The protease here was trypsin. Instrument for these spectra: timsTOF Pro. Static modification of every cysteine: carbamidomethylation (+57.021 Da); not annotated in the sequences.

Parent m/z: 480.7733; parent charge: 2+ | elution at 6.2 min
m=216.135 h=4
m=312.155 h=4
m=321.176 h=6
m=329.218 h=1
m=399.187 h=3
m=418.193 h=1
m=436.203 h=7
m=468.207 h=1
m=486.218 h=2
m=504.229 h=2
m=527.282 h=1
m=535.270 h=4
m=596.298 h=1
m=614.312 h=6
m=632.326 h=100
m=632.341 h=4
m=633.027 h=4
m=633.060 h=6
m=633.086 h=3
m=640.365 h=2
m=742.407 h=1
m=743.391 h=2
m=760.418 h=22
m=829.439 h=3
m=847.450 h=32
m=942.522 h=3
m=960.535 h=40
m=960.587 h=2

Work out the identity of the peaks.
321.176 [y_3 +SSK], 436.203 [y_4 +D], 535.270 [y_5 +V], 632.326 [y_6 +P], 760.418 [y_7 +K], 847.450 [y_8 +S], 329.218 [b_3 +ISK], 640.365 [b_6 +PVD], 216.135 [y_2-H2O], 418.193 [y_4-H2O], 614.312 [y_6-H2O], 742.407 [y_7-H2O], 743.391 [y_7-NH3], 829.439 [y_8-H2O], 960.535 [precursor], 312.155 [int. PVD], 399.187 [int. PVDS], 486.218 [int. PVDSS]

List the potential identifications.
1) ISKPVDSSK	90%

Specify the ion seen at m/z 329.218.
That peak, m/z 329.218, is b_3: the first 3 residues (ISK), charge 1+.

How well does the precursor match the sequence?
The error is +3.4 ppm, given a calculated m/z of 480.7717.

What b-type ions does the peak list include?
b3 and b6.

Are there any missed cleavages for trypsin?
Zero.